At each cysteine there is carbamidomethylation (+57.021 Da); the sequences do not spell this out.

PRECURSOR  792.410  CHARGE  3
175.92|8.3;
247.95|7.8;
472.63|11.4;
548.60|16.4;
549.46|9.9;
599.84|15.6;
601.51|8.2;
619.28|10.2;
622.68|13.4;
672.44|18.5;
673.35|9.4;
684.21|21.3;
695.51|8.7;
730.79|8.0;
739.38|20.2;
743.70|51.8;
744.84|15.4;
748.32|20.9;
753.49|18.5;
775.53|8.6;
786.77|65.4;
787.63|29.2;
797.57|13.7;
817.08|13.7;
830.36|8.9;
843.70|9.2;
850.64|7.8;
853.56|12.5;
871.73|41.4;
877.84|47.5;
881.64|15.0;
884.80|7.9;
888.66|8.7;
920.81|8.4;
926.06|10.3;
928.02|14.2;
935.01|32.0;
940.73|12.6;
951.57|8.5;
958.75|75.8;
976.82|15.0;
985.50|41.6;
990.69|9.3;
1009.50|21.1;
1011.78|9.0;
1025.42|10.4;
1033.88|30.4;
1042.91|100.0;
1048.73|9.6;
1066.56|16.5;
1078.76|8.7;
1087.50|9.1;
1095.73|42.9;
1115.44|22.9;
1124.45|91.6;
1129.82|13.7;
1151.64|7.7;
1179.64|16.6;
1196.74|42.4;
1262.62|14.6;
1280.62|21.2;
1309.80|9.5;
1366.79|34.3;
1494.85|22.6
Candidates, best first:
- KYNTDCVQGLTHSKAAEILAR | 0.99
Modifications: only the fixed ones
Calculated mass: 2374.2063 Da
Bonds covered: 16 of 20
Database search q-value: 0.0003
Measured neutral mass: 2374.208 Da
Residues whose order the peaks leave open: E17-R21
Peak assignments:
548.60 y10²⁺
601.51 y5
672.44 y6
673.35 y6 M+1
684.21 y13²⁺
695.51 y19³⁺
743.70 y7
744.84 y7 M+1
748.32 y14²⁺
786.77 precursor-H2O³⁺
797.57 y15²⁺
817.08 b14²⁺
843.70 b15-H2O²⁺
853.56 y8-H2O
871.73 y8
877.84 y16²⁺
926.06 y17-H2O²⁺
935.01 y17²⁺
958.75 y9
985.50 y18²⁺
1009.50 b8
1042.91 y19²⁺
1066.56 b9
1095.73 y10
1124.45 y20²⁺
1151.64 a10
1179.64 b10
1196.74 y11
1262.62 b11-H2O
1280.62 b11
1309.80 y12
1366.79 y13
1494.85 y14

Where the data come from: Biological source: Pogona vitticeps. The peptides come from proteins digested with trypsin. Instrument for these spectra: Orbitrap Fusion Lumos. The fragment scans are low resolution (about ±0.5 m/z).